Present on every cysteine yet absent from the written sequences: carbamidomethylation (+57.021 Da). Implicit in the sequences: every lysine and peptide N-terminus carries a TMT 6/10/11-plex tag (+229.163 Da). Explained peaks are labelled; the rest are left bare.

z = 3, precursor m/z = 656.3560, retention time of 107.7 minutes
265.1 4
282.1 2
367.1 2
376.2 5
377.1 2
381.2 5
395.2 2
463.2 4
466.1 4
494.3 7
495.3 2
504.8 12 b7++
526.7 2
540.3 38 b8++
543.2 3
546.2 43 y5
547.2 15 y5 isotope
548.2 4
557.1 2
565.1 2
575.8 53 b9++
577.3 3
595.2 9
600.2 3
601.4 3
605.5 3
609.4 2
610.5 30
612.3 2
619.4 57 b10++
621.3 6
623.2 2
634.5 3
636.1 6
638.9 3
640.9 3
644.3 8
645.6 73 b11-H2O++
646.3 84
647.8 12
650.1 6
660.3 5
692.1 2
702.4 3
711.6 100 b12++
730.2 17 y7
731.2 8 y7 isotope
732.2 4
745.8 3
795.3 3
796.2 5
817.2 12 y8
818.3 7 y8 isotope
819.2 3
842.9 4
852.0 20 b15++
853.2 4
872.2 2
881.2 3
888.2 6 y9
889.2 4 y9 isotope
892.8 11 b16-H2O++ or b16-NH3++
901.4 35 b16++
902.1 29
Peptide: YAICSALAASALPALVM(+15.99)
Estimated confidence: 0.90
Close rivals: n/a
PTMs: oxidation on M17
Chemical formula: C85[13C]4H148N19[15N]O25S2
Mass error: -0.4 ppm
Share of listed intensity explained: 62%
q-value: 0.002
Protein's organism: Mus musculus
Stretches of unproven order: Y1-L7, A11-L12, P13-L15

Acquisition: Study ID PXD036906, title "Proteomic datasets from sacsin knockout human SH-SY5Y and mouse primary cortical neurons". Species sampled: Mus musculus. Proteolysis was carried out with trypsin. MS2 fragmentation method: CID. Fragment masses are of low resolution, good to about 0.5 m/z.